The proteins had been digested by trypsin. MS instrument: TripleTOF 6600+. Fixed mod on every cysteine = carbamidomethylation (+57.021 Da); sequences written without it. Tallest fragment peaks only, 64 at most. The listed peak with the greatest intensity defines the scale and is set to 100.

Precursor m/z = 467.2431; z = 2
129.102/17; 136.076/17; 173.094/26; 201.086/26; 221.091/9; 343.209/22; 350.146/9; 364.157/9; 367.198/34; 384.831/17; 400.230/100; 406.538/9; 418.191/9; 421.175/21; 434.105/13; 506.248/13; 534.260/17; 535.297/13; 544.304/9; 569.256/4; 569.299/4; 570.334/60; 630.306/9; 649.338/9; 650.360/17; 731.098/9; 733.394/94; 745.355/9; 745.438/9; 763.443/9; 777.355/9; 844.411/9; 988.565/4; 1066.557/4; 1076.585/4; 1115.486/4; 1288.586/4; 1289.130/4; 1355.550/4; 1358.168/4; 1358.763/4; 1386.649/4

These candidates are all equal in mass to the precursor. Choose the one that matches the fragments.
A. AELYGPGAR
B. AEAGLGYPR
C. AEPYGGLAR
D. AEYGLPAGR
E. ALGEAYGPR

D, that is, AEYGLPAGR. How many b and y ions match? 5 for A, 3 for B, 3 for C, 8 for D and 0 for E.

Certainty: 99%
Fragment matches:
ion	m/z
Imm-Y	136.076
a2	173.094
b2	201.086
int(YG)	221.091
b3	364.157
y7++	367.198
y4	400.230
b4	421.175
b5	534.260
y6	570.334
y7	733.394